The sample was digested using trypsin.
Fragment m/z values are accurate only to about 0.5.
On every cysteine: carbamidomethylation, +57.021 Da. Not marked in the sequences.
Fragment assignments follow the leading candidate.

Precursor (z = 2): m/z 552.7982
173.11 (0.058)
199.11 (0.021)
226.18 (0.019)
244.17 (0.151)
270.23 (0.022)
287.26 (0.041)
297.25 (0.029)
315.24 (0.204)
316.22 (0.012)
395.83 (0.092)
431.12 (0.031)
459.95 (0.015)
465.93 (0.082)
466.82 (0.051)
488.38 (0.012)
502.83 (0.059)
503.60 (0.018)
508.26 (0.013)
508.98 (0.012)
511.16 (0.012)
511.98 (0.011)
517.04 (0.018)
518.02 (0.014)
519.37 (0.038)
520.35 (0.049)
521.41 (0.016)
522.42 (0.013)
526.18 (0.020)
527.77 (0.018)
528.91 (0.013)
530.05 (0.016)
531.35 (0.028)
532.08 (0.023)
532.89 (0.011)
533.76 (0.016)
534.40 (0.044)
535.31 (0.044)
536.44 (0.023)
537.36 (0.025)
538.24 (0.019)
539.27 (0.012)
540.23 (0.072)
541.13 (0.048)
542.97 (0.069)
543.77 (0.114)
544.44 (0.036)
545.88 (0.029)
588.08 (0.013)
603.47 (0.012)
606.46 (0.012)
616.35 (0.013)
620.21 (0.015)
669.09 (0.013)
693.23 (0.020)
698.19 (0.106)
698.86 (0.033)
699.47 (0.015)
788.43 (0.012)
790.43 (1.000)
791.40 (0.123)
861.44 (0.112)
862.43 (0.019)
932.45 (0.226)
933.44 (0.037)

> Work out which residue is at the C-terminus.
Lysine (K)

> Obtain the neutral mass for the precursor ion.
Subtract 1.00728 from the m/z and multiply the result by 2: 1103.582 Da.

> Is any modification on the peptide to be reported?
No reportable modification.

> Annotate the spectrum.
y8 (790.43), y10 (932.45), b4 (315.24), b3 (244.17), y8 13C (791.40), prec-18^2 (543.77), y9 (861.44), y8^2 (395.83), b2 (173.11), a4 (287.26), y5 (519.37), y10 13C (933.44), b4-18 (297.25), y9 13C (862.43)

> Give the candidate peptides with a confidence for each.
TAAAPSSTVATK
Match confidence: very strong, 99%

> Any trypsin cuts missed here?
There are none.